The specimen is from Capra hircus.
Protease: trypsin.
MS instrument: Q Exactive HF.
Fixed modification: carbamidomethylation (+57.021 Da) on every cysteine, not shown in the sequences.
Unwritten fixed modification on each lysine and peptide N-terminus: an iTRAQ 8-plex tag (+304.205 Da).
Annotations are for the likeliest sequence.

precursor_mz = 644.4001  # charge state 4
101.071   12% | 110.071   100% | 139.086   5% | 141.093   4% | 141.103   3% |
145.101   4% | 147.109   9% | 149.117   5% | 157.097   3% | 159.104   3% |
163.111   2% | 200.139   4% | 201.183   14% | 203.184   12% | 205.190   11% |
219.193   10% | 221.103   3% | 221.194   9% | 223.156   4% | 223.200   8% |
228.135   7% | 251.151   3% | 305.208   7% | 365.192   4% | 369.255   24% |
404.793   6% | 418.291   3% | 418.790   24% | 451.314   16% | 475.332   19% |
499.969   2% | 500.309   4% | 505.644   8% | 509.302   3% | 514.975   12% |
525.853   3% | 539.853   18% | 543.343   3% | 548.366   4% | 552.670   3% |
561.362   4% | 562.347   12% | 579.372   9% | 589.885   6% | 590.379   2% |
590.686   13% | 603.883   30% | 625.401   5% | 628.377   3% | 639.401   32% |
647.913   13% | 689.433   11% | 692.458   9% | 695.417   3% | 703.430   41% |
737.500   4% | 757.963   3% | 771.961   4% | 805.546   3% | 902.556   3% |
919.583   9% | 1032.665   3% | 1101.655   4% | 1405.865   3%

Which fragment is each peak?
| m/z | ion |
|---|---|
| 451.314 | y1 +K |
| 579.372 | y2 +Q |
| 692.458 | y3 +L |
| 805.546 | y4 +L |
| 919.583 | y5 +N |
| 1032.665 | y6 +I |
| 737.500 | b1 +K |
| 369.255 | b1++ |
| 418.790 | b2++ +V |
| 475.332 | b3++ +I |
| 539.853 | b4++ +E |
| 603.883 | b5++ +Q |
| 639.401 | b6++ +A |
| 1405.865 | b7 +Q |
| 703.430 | b7++ |
| 771.961 | b8++ +H |
| 514.975 | b8+++ |
| 552.670 | b9+++ +I |
| 590.686 | b10+++ +N |
| 628.377 | b11+++ +L |
| 561.362 | y2-H2O |
| 562.347 | y2-NH3 |
| 902.556 | y5-NH3 |
| 200.139 | internal IN-CO |
| 228.135 | internal IN |
| 365.192 | internal HIN |
| 101.071 | Imm-Q |
| 110.071 | Imm-H |
| 305.208 | tag ion |

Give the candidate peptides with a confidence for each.
KVIEQAQHINLLQK
Confidence: 99%

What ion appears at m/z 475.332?
m/z 475.332 is labelled b3++, which refers to the first 3 residues (KVI), charge 2+.

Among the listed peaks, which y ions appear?
y1, y2, y3, y4, y5 and y6.

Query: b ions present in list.
b1, b2, b3, b4, b5, b6, b7, b8, b9, b10 and b11.